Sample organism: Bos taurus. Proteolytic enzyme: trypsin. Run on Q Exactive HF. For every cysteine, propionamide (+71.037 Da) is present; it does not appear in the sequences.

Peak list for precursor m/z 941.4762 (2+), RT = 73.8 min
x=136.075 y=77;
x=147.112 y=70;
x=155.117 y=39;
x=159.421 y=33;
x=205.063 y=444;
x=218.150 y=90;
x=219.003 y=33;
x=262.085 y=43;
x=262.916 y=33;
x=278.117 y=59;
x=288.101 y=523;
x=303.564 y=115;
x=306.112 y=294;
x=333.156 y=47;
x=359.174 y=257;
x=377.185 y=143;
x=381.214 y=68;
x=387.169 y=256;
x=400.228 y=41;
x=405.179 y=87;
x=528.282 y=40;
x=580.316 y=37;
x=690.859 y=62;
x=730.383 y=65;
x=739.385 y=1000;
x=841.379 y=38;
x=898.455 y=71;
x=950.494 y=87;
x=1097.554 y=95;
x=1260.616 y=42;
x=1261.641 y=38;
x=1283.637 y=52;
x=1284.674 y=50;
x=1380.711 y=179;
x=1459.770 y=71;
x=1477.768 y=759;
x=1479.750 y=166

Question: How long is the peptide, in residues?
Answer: A total of 17 residues.

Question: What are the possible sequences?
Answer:
  M(+15.99)GTVPPGTQVEQLFYAK | 99%

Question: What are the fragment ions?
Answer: {"136.075": "imm. Y", "147.112": "y1", "205.063": "b2", "218.150": "y2", "278.117": "a3", "288.101": "b3-H2O", "306.112": "b3", "377.185": "a4", "381.214": "y3", "387.169": "b4-H2O", "405.179": "b4", "528.282": "y4", "690.859": "y12(2+)", "730.383": "y13-H2O(2+)", "739.385": "y13(2+)", "898.455": "y7", "1380.711": "y12", "1459.770": "y13-H2O", "1477.768": "y13"}

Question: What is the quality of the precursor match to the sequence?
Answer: The calculated value is m/z 941.4744, and the resulting error is +1.9 ppm.

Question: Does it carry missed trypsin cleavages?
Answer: Zero missed sites.

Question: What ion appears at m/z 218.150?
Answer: The identity of the m/z 218.150 peak is y2: the last 2 residues (AK), charge 1+.

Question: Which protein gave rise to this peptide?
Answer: Sideroflexin-2 (SFXN2, Q5EA43), residues 55 to 71.